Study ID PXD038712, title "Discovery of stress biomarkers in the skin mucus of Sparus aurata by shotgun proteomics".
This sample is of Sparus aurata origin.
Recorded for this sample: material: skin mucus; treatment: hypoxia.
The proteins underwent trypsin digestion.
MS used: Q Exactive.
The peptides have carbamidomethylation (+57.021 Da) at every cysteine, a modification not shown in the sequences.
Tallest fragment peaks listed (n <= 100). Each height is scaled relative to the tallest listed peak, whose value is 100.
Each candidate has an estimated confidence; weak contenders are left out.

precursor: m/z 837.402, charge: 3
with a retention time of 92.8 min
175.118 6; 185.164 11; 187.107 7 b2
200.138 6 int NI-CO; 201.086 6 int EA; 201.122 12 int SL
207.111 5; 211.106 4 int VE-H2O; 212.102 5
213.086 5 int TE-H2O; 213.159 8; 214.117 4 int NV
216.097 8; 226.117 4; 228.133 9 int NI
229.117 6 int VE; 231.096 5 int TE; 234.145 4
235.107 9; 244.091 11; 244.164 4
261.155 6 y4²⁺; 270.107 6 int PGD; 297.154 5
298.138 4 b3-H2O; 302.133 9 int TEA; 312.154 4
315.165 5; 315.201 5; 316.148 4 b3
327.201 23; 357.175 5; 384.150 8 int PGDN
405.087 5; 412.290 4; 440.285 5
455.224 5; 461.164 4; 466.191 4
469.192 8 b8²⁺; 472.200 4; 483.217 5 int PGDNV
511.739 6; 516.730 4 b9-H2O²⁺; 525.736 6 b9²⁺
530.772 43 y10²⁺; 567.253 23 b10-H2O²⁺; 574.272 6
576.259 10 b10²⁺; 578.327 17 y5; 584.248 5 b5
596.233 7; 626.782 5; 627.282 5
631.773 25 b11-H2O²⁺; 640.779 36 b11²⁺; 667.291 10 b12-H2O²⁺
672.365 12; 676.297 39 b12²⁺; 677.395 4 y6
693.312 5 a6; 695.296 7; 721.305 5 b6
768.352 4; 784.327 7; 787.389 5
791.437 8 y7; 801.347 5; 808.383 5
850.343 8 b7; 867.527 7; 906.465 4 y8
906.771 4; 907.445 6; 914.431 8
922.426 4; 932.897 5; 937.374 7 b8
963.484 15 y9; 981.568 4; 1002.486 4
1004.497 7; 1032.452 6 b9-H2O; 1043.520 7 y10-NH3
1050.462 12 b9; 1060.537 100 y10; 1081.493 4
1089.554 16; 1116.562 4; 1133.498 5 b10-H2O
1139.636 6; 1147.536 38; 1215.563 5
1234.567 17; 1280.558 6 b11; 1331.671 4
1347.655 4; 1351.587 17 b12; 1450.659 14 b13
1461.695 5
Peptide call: SVEMHHESLTEAVPGDNVGFNIK 99%
Theoretical neutral mass: 2509.1907 Da | Backbone bonds with an ion: 17 of 22 | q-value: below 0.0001 | Source protein: Elongation factor 1-alpha (LOC115578801, A0A671YY60) | Observed mass: 2509.184 Da